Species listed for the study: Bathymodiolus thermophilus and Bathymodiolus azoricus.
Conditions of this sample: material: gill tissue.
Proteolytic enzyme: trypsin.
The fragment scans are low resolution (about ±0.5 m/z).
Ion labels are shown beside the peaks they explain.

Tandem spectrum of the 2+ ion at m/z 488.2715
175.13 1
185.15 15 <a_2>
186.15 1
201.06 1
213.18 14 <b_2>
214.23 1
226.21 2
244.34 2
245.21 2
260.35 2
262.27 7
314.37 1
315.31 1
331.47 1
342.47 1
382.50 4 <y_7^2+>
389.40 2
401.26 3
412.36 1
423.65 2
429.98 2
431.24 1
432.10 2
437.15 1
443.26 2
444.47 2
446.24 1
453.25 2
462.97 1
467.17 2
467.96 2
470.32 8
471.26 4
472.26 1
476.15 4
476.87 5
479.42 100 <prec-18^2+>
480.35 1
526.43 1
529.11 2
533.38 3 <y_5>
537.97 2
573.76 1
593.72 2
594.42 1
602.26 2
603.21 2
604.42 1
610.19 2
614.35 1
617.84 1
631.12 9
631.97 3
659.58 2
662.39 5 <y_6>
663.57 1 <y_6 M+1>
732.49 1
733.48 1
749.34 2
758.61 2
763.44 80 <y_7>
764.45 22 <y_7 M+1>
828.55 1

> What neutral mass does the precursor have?
That works out to 974.528 Da: (m/z − 1.00728) × 2.

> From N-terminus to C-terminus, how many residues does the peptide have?
9 amino acid residues.

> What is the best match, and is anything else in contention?
1. VITESDLAK 95%

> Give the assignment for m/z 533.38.
The peak at m/z 533.38 is the ion y_5, which here means the last 5 residues (SDLAK), charge 1+.